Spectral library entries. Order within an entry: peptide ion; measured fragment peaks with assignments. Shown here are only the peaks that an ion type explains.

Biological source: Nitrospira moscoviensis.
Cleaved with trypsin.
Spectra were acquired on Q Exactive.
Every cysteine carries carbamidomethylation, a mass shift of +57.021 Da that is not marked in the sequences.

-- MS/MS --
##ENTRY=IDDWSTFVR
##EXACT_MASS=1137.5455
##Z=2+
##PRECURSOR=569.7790
86.10(1000) immonium L/I
609.33(242) y5
910.44(159) y7
795.41(158) y6
159.09(154) immonium W
1025.46(145) y8
175.12(141) y1
201.12(133) a2
229.12(117) b2
344.14(100) b3
120.08(96) immonium F
522.30(71) y4
274.12(47) int WS
421.25(33) y3
274.19(27) y2
302.11(27) int DW
336.15(24) int STF
404.22(22) y3-NH3
318.14(21) int STF-H2O
158.09(21) y1-NH3
257.16(19) y2-NH3
592.30(14) y5-NH3
112.09(12) immonium R-NH3
892.42(12) y7-H2O
P(correct): 99%